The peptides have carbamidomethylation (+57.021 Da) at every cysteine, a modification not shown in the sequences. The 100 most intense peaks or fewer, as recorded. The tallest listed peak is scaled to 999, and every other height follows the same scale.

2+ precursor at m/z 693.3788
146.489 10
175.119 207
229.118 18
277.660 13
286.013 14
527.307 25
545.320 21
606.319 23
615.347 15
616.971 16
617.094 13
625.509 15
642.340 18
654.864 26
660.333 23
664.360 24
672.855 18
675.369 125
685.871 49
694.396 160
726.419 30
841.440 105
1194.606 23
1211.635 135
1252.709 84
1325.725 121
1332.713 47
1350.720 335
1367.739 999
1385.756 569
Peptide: DILLRDDVRDR
Certainty: 90%
Chemical formula: C57H100N20O20 | Monoisotopic mass: 1384.7423 Da | Error: +0.6 ppm | Taxon: Trichoplusia ni | Observed mass: 1384.743 Da
Peak labels: 175.119: y1, 545.320: y4, 660.333: y5, 229.118: b2, 726.419: b6, 841.440: b7, 1211.635: b10, 606.319: b10++, 527.307: y4-H2O, 642.340: y5-H2O, 1252.709: y10-H2O, 1194.606: b10-NH3, 1385.756: precursor

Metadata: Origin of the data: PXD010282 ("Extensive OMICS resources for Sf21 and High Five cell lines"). The study's record names Spodoptera frugiperda and Trichoplusia ni. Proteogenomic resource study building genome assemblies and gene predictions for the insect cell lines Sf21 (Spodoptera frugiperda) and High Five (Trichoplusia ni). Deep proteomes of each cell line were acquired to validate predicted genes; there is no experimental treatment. Sample conditions: strain: High Five; material: cells; extract: tryptic peptides, high pH reversed-phase prefractionated; method: MaxQuant Andromeda peak list, HCD FTMS. The digesting enzyme was trypsin. These are deconvoluted peaks, so an ion of higher charge, the precursor included, can appear at its 1+ m/z.